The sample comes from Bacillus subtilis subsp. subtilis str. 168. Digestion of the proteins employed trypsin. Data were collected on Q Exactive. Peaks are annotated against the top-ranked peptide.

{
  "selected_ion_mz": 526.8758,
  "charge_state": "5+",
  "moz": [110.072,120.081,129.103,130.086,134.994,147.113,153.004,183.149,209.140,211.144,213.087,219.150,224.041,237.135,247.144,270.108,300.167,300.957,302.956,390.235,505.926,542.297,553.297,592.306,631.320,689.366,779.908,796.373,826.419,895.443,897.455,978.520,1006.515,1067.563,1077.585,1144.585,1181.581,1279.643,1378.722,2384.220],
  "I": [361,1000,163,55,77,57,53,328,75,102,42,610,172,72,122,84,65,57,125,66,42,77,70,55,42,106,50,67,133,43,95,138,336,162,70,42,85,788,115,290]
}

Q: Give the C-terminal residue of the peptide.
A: That is lysine (K).

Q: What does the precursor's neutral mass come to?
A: In daltons, 2629.343, from (m/z − 1.00728) × 5.

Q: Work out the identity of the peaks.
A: 120.081: imm F, 1279.643: y11, 219.150: a2, 110.072: imm H, 183.149: int PL-28, 2384.220: y21, 129.103: y1-18, 1067.563: y9, 826.419: y6, 247.144: b2, 1378.722: y12, 689.366: y5, 211.144: int PL, 897.455: y7, 270.108: int PDG, 542.297: y4, 209.140: int VH-28, 237.135: int VH, 300.167: y2, 147.113: y1, 130.086: y1-17, 631.320: y11-18^2, 505.926: y13^3, 213.087: int PD

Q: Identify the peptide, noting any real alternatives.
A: FVPLGKNEMVHVPDGIAHFLEH[Oxidation]K (confidence 90%)

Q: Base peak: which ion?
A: m/z 120.081 is assigned as imm F, that is, the immonium ion of phenylalanine.

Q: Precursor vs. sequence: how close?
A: Taking 526.8768 as the calculated m/z, the error equals -1.9 ppm.

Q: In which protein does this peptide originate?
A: Uncharacterized zinc protease YmfH (ymfH, O31766), residues 51 to 73.

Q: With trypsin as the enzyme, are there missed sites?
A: 1 (after K6).